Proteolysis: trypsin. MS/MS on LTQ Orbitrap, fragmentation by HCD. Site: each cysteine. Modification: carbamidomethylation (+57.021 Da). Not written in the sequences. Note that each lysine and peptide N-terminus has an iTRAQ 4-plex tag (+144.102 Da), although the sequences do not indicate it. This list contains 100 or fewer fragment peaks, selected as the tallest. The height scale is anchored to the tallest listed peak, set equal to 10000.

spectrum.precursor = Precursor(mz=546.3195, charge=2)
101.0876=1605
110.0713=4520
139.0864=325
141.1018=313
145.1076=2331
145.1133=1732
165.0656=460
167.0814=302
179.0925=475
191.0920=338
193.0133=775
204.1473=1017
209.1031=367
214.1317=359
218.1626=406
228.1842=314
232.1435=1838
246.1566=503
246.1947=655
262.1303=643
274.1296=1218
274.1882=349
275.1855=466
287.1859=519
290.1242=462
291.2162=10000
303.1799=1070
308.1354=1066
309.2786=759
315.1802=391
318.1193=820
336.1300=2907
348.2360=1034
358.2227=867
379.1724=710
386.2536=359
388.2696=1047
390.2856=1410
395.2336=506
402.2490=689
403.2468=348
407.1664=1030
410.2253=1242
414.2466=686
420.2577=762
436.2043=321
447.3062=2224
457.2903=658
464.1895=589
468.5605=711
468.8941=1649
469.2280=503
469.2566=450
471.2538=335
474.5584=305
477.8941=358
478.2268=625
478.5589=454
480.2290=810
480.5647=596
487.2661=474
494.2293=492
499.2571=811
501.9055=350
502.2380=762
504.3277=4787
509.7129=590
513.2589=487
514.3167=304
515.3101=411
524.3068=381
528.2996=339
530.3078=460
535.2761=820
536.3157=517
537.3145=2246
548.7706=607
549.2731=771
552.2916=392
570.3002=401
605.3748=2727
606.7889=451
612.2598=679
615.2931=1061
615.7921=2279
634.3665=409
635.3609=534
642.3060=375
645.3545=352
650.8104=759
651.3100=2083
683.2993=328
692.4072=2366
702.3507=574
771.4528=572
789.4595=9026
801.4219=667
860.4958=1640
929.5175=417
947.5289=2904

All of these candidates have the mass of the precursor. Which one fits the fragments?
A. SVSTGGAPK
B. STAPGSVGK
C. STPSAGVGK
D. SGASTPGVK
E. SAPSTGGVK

Candidate E, SAPSTGGVK. Number of matched b and y ions: 5 for A, 6 for B, 7 for C, 7 for D and 14 for E.

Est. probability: 0.99
Peak assignments:
291.2162: y1 +K
390.2856: y2 +V
447.3062: y3 +G
504.3277: y4 +G
605.3748: y5 +T
692.4072: y6 +S
789.4595: y7 +P
395.2336: y7 2+
860.4958: y8 +A
232.1435: b1 +S
303.1799: b2 +A
487.2661: b4 +PS
702.3507: b7 +TGG
801.4219: b8 +V
274.1882: y1-NH3
771.4528: y7-H2O
469.2566: b4-H2O
570.3002: b5-H2O
204.1473: a1
275.1855: a2
537.3145: prec-H2O 2+